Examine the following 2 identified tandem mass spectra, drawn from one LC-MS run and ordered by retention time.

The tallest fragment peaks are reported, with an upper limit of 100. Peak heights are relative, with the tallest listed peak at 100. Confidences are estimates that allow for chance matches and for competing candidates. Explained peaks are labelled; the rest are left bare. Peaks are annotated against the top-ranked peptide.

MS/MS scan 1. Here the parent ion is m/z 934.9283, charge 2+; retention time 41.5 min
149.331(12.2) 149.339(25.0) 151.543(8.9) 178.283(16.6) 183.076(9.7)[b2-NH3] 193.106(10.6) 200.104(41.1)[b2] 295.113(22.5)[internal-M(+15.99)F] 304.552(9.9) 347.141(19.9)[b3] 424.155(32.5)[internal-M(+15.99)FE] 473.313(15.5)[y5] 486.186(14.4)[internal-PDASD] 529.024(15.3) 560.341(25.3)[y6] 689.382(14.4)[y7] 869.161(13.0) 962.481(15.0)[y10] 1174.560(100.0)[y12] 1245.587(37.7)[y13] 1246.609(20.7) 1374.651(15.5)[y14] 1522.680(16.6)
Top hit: AQM(+15.99)FEAPDASDESGLGVK selected as M+1 (very strong)

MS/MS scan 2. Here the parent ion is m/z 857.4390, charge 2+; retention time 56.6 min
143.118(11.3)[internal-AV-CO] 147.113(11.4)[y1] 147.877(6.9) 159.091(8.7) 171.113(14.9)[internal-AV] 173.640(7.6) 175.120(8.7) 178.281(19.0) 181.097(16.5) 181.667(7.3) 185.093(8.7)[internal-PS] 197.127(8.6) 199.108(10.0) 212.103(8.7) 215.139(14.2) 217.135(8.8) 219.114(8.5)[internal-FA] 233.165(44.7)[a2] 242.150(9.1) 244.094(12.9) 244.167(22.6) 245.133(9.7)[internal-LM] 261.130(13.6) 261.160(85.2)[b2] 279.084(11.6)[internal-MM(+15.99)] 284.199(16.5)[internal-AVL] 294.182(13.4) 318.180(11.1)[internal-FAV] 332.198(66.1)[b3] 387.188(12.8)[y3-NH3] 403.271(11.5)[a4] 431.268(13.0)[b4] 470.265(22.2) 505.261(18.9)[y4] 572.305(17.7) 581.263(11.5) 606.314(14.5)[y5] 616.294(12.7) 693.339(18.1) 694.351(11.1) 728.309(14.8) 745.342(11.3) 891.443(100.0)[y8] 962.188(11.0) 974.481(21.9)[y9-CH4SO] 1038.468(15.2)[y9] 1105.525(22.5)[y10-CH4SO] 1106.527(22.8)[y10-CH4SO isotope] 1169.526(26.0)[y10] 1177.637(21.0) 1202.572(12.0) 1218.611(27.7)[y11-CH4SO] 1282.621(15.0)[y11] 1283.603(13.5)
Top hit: LFAVLMM(+15.99)PSTTTEQK selected as M+1 (strong)

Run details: The proteins underwent trypsin digestion. Instrument | Orbitrap Fusion Lumos.